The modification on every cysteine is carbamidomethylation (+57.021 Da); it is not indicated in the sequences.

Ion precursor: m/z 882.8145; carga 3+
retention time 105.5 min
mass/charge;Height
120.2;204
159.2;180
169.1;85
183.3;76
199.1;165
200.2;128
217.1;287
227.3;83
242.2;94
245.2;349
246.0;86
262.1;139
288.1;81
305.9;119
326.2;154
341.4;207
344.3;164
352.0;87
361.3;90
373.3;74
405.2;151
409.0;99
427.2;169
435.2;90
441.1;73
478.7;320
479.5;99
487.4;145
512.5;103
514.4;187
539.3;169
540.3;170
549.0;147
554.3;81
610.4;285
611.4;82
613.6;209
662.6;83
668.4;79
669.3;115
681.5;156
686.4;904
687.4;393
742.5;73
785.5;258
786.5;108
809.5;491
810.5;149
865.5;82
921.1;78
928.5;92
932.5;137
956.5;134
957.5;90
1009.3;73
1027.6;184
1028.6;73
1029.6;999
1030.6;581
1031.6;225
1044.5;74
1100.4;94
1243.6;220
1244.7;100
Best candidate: RTPALAAQFASEFNIPFVPLDTLK
Assignment confidence: 99%
Modifications: none
Molecular formula: C124H192N30O34
Precursor error: -0.0 ppm
Matched intensity: 62%
Backbone bonds with an ion: 12 of 23
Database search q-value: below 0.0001
Organism: Mycolicibacterium smegmatis
Measured neutral mass: 2645.422 Da
Stretches of unproven order: R1-L5, S11-E12, F13-I15, P19-D21, T22-K24
Matched peaks: 1029.6: y9, 686.4: y6, 1030.6: y9 13C, 809.5: b8 or b15++, 687.4: y6 13C, 478.7: b9++, 610.4: b6, 785.5: y7, 1243.6: b12, 341.4: b7++, 120.2: F immonium, 514.4: b10++, 1027.6: b10, 539.3: b5, 344.3: y3-NH3, 681.5: b7, 405.2: b8++, 932.5: y8, 956.5: b9, 305.9: b6++, 786.5: y7 13C, 1244.7: b12 13C, 242.2: y2-H2O, 928.5: a9, 361.3: y3, 957.5: b9 13C, 611.4: b6 13C, 668.4: y6-H2O, 1028.6: b10 13C

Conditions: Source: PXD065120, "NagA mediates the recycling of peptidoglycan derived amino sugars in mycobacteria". The sample comes from Mycolicibacterium smegmatis. Conditions of this sample: material: whole cells; medium: Middlebrook 7H9; time: mid-exponential phase (OD600 0.8); genotype: wild type. The peptides result from digestion with trypsin. The mass spectrometer used for acquisition was Orbitrap Fusion. Fragment masses are of low resolution, good to about 0.5 m/z.